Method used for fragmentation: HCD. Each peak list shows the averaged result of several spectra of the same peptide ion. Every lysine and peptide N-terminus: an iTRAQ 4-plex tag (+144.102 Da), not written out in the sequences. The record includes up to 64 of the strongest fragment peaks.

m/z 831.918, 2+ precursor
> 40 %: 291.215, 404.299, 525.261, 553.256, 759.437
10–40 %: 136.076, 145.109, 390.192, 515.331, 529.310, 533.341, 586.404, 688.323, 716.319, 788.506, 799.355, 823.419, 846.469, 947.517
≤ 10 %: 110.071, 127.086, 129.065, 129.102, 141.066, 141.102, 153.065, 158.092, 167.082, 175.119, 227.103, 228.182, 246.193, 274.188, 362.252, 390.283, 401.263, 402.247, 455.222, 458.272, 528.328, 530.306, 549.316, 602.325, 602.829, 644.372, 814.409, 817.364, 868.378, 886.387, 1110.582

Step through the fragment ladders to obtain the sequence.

Precursor neutral mass is 1661.821 Da (m/z 831.918, charge state 2+).

y ladder as read from the C-terminus, with water plus a proton (19.018) as the base:
y1 291.215: +272.197 = K(+144.10)
y2 404.299: +113.084 = L/I
y3 533.341: +129.042 = E
y5 759.437: +226.096 = a gap, perhaps E + P
y6 846.469: +87.032 = S
y7 947.517: +101.048 = T
y8 1110.582: +163.065 = Y
The gap from the last y ion to the whole peptide (MH+) is 552.25, which corresponds to residues not identified by this step

b series, read from the N-terminus, beginning at a proton (1.007):
b2 390.192: +389.185 = a gap, perhaps M + N, after taking off the terminal +144.10
b3 553.256: +163.064 = Y
b4 716.319: +163.063 = Y
b5 817.364: +101.045 = T

Partial sequence: {389.185}YYTS{226.096}ELK. L is written for L/I.

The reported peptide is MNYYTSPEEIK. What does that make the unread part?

(itraq4)-MN accounts for the 389.185 gap (calc. 389.185).
PE accounts for the 226.096 gap (calc. 226.095).
The peptide's calculated mass is 1661.821 Da.

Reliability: secure, 99%
Ions assigned:
136.076 imm. Y
145.109 tag ion
227.103 internal PE
274.188 y1-NH3
291.215 y1
390.192 b2
404.299 y2
515.331 y3-H2O
525.261 a3
533.341 y3
553.256 b3
644.372 y4-H2O
688.323 a4
716.319 b4
759.437 y5
799.355 b5-H2O
817.364 b5
846.469 y6
886.387 b6-H2O
947.517 y7
1110.582 y8